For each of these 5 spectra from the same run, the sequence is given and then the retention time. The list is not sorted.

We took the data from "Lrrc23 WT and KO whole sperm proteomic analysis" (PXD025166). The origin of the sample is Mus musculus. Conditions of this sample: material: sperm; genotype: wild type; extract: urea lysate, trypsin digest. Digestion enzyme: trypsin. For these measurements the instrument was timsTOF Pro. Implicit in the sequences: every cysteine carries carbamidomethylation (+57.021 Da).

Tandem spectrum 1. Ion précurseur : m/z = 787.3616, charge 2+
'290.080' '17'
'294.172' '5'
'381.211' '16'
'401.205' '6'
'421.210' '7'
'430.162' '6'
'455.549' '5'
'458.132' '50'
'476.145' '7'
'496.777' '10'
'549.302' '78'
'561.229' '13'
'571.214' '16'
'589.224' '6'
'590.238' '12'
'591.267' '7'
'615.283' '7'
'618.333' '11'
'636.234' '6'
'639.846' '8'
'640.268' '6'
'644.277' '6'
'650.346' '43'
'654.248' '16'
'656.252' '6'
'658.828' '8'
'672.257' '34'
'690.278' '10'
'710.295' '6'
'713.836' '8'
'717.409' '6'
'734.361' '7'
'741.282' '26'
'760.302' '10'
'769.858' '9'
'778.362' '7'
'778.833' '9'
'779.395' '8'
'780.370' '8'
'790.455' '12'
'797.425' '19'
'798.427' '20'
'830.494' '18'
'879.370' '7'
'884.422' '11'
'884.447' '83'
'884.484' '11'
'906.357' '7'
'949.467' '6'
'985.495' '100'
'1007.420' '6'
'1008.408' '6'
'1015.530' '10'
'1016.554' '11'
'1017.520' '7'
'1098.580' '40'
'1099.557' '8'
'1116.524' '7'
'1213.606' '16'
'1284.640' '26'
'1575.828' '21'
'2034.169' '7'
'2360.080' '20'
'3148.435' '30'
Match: ECADLTSFTPASFK
Reliability: 99%
Next best: none
Labelled peaks: {"290.080": "b2", "381.211": "y3", "401.205": "int(ADLT)", "458.132": "b4-H2O", "476.145": "b4", "549.302": "y5", "561.229": "a5", "571.214": "b5-H2O", "589.224": "b5", "650.346": "y6", "672.257": "b6-H2O", "690.278": "b6", "713.836": "y13-H2O++", "778.362": "p-H2O++", "797.425": "y7", "884.447": "y8", "906.357": "b8-H2O", "985.495": "y9", "1007.420": "b9-H2O", "1098.580": "y10", "1213.606": "y11", "1284.640": "y12"}
RT: 12.0 min

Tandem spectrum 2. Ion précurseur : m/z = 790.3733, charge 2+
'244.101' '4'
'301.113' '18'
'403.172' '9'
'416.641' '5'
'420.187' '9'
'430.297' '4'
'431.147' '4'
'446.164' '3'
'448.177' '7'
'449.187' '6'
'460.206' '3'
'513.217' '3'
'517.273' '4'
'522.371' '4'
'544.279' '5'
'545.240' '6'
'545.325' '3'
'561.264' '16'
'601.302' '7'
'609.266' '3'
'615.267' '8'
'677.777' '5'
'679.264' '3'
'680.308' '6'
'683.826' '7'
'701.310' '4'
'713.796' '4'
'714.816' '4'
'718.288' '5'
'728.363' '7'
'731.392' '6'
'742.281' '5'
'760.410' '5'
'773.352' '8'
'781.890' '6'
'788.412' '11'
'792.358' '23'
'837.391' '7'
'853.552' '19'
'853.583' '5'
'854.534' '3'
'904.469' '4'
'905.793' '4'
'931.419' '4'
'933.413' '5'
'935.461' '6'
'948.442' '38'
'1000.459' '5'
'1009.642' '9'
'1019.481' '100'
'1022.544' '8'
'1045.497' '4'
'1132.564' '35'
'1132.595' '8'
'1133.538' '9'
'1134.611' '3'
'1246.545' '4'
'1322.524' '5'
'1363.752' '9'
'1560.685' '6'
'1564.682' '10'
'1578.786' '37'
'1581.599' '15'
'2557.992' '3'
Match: DQGFIACGGEDGLLK
Reliability: 99%
Next best: none
Labelled peaks: {"301.113": "b3", "420.187": "a4", "430.297": "y4", "448.177": "b4", "545.325": "y5", "561.264": "b5", "615.267": "b6-NH3", "731.392": "y7", "788.412": "y8", "931.419": "y9-NH3", "948.442": "y9", "1019.481": "y10", "1132.564": "y11"}
RT: 11.4 min

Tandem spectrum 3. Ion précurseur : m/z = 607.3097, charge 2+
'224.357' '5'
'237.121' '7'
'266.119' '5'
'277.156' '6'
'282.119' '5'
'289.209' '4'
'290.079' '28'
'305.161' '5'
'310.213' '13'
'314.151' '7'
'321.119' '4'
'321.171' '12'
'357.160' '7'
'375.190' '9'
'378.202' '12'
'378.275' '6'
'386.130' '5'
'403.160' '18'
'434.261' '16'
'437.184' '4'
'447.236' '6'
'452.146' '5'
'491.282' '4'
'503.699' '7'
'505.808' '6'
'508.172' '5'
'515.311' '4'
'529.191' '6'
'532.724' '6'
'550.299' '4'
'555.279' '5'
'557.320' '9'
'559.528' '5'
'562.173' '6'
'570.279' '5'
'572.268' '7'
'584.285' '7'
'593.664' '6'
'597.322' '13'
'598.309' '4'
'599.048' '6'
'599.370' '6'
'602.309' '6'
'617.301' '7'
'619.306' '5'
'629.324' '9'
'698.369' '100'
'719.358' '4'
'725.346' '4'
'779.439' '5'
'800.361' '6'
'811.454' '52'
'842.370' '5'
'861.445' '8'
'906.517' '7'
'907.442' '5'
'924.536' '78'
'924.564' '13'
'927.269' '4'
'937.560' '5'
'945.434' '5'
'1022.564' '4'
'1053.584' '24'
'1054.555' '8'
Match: CELITYLSSK
Reliability: 99%
Next best: none
Labelled peaks: {"277.156": "int(YL)", "290.079": "b2", "321.171": "y3", "378.202": "int(ITY)", "403.160": "b3", "434.261": "y4", "491.282": "int(LITY)", "597.322": "y5", "598.309": "p-H2O++", "617.301": "b5", "698.369": "y6", "811.454": "y7", "906.517": "y8-H2O", "924.536": "y8", "1053.584": "y9"}
RT: 10.9 min

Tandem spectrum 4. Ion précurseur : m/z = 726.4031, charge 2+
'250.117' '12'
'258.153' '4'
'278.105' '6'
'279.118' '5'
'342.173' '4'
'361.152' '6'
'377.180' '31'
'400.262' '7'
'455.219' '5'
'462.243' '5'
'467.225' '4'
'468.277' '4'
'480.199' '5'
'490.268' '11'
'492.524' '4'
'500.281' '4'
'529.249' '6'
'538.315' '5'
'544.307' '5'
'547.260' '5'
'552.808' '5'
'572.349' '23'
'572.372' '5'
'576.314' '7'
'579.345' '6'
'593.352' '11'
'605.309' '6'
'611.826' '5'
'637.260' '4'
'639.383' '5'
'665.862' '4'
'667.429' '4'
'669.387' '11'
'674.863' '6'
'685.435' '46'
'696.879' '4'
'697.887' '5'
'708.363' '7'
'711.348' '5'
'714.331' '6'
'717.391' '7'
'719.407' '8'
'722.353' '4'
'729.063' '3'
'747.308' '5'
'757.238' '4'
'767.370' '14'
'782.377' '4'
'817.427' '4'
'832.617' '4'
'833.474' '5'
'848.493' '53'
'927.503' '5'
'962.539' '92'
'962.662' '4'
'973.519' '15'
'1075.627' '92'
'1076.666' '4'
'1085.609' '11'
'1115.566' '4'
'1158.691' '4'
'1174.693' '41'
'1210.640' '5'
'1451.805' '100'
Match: NYVLNYLATRPK
Reliability: 99%
Next best: none
Labelled peaks: {"250.117": "a2", "377.180": "b3", "400.262": "y3", "490.268": "b4", "538.315": "y9++", "572.349": "y5", "667.429": "y6-H2O", "669.387": "y11++", "685.435": "y6", "717.391": "p-H2O++", "767.370": "b6", "848.493": "y7", "962.539": "y8", "1075.627": "y9", "1174.693": "y10", "1451.805": "p"}
RT: 9.9 min

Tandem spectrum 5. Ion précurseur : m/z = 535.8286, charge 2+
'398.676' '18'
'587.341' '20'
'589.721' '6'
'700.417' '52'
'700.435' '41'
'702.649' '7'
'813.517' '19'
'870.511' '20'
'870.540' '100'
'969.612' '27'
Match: TVGILDLALR
Reliability: 99%
Next best: none
Labelled peaks: {"700.435": "y6", "813.517": "y7", "870.540": "y8", "969.612": "y9"}
RT: 14.6 min